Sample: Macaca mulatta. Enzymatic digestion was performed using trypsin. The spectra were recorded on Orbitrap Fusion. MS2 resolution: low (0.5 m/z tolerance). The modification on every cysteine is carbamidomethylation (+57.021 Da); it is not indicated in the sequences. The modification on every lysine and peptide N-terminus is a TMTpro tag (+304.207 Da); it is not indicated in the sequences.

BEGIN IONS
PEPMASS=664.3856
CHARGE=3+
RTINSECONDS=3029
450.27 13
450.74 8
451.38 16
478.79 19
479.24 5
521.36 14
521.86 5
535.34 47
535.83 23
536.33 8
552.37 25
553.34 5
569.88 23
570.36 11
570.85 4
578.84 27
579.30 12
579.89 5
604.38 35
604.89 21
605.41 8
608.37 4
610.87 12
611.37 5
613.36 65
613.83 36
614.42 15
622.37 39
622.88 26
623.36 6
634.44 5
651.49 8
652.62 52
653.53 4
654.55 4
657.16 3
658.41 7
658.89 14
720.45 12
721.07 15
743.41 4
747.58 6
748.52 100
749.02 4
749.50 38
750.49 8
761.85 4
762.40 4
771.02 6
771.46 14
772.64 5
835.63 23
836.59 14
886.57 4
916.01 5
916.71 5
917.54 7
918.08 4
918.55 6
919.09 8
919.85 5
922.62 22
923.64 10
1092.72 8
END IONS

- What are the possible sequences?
  EVTHQGLSSPVTK, 0.99

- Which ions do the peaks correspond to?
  {"y4": 748.52, "b9-H2O++": 613.36, "b7++": 535.34, "b9++": 622.37, "b8++": 578.84, "y2": 552.37, "y5": 835.63, "b8-H2O++": 569.88, "y6": 922.62, "b6++": 478.79, "y1": 451.38, "y5 isotope": 836.59, "b4": 771.46, "b5++": 450.27, "b11++": 720.45, "y9++": 610.87, "y6 isotope": 923.64, "y8": 1092.72, "y3": 651.49, "b4 isotope": 772.64, "y2 isotope": 553.34}

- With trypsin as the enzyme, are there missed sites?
  It has none.